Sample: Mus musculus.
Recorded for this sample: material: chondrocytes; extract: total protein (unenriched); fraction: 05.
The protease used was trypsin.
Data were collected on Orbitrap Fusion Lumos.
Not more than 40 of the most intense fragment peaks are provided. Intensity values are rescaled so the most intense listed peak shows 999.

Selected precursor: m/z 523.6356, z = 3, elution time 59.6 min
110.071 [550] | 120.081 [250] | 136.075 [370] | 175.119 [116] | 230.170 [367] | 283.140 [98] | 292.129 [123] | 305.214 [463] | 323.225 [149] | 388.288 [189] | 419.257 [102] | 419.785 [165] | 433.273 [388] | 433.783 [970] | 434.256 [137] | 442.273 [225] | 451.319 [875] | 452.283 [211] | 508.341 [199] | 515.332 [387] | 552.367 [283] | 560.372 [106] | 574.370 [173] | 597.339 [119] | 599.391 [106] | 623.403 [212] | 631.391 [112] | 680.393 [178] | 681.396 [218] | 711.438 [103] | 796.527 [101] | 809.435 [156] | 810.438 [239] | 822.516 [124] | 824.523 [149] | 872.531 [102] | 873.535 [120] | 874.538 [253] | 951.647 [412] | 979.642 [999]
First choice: (tmtpro)-FIDEHATK(tmtpro)
Confidence: almost certain
Modified residues: a TMTpro tag on the N-terminus and a TMTpro tag on K8
Monoisotopic mass: 1567.8855 Da
Error: -0.4 ppm
Share of listed intensity explained: 30%
Bonds covered: 6 of 7
Measured neutral mass: 1567.885 Da
Order not shown by the fragments: I2-D3
Annotated peaks:
110.071	imm. H
120.081	imm. F
305.214	intact tag
451.319	y(1)+
452.283	b(1)+
552.367	y(2)+
623.403	y(3)+
680.393	b(3)+
809.435	b(4)+